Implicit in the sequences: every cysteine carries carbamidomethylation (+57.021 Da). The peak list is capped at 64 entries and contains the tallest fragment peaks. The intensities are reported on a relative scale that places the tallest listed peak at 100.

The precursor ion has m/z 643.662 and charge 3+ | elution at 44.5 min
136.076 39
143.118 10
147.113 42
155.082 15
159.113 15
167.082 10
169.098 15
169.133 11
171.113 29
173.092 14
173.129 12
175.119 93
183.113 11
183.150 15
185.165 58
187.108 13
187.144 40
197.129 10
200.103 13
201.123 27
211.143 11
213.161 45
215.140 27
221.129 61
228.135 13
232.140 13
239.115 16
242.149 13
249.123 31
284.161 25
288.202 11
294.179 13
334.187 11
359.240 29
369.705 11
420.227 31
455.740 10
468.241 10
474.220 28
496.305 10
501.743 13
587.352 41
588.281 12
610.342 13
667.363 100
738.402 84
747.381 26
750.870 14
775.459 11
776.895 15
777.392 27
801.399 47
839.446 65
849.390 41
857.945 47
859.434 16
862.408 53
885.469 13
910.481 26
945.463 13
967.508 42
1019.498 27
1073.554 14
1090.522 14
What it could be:
- TFTHTFNLGATAGNHAIR [0.99]
PTMs: none
Cleavages seen: 13 of 17
Labelled peaks:
136.076 39 unassigned
143.118 10 internal LG-CO
147.113 42 unassigned
155.082 15 internal AT-H2O
159.113 15 unassigned
167.082 10 unassigned
169.098 15 unassigned
169.133 11 unassigned
171.113 29 internal LG
173.092 14 internal AT
173.129 12 unassigned
175.119 93 y1+
183.113 11 unassigned
183.150 15 unassigned
185.165 58 unassigned
187.108 13 unassigned
187.144 40 unassigned
197.129 10 unassigned
200.103 13 unassigned
201.123 27 unassigned
211.143 11 unassigned
213.161 45 unassigned
215.140 27 unassigned
221.129 61 a2+
228.135 13 internal NL
232.140 13 unassigned
239.115 16 internal TH
242.149 13 internal LGA
249.123 31 b2+
284.161 25 unassigned
288.202 11 y2+
294.179 13 unassigned
334.187 11 y6++
359.240 29 y3+
369.705 11 y7++
420.227 31 y8++
455.740 10 y9++
468.241 10 unassigned
474.220 28 unassigned
496.305 10 y4+
501.743 13 b9-NH3++
587.352 41 unassigned
588.281 12 b5+
610.342 13 y5+
667.363 100 y6+
738.402 84 y7+
747.381 26 unassigned
750.870 14 unassigned
775.459 11 unassigned
776.895 15 unassigned
777.392 27 unassigned
801.399 47 unassigned
839.446 65 y8+
849.390 41 b7+
857.945 47 unassigned
859.434 16 unassigned
862.408 53 unassigned
885.469 13 unassigned
910.481 26 y9+
945.463 13 unassigned
967.508 42 y10+
1019.498 27 b9+
1073.554 14 unassigned
1090.522 14 b10+

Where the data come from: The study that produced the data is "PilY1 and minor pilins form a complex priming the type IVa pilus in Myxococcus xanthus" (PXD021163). The sample material stems from Myxococcus xanthus DK 1622. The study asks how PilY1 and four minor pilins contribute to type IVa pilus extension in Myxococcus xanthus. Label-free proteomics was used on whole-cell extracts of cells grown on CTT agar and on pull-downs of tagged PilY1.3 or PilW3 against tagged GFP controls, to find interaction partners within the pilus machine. Experimental condition: strain: DK1622 derivative. The proteins underwent trypsin digestion. The instrument in this experiment was Q Exactive.